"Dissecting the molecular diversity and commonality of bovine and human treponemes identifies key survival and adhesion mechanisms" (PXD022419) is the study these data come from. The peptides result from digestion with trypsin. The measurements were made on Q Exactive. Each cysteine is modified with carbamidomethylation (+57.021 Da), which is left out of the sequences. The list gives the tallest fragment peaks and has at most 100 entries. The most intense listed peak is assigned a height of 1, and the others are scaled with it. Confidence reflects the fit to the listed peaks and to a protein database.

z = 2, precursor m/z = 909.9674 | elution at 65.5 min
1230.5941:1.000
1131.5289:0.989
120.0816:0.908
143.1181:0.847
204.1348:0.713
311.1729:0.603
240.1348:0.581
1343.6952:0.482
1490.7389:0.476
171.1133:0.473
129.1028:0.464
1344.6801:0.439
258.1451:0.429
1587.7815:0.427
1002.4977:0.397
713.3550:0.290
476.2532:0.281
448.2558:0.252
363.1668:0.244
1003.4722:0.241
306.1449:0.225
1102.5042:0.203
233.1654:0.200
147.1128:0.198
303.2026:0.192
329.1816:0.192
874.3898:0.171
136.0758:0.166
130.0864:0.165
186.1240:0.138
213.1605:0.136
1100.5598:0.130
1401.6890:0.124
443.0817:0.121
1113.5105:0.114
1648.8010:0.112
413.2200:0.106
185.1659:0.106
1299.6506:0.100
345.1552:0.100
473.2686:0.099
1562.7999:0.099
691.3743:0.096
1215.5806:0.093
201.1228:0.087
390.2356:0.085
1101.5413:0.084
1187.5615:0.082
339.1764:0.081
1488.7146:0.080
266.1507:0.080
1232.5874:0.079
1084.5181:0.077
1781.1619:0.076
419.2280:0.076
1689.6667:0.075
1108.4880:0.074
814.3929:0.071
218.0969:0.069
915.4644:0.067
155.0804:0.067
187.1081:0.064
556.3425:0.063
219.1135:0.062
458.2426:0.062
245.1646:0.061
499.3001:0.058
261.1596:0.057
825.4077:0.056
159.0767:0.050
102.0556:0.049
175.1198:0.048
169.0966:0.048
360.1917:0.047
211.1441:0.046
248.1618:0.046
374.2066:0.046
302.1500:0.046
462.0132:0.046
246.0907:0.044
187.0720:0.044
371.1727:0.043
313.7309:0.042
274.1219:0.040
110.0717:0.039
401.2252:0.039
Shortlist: no reliable match
Neutral mass: 1817.920 Da